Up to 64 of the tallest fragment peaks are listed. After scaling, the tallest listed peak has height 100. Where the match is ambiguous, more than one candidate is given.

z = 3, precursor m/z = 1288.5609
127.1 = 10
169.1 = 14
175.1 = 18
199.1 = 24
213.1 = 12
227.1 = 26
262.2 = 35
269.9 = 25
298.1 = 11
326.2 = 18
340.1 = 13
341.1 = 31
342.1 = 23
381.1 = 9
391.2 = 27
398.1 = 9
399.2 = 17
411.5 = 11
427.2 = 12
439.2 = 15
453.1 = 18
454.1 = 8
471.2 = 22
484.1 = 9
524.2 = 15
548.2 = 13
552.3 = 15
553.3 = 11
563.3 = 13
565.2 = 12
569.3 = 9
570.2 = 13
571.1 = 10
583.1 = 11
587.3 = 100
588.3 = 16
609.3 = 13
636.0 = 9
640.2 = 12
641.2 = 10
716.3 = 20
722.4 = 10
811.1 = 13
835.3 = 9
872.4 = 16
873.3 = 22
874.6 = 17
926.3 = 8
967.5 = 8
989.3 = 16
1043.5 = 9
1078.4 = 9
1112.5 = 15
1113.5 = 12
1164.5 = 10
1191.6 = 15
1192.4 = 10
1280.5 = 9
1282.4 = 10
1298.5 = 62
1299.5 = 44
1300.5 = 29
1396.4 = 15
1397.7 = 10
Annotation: no assignments
Assignment: no peptide assigned
Observed mass: 3862.661 Da

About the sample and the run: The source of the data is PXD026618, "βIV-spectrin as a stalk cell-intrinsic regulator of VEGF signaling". Sample from Mus musculus. MS used: Orbitrap Fusion Lumos. Fragments were measured at unit resolution, so match them within 0.5 m/z.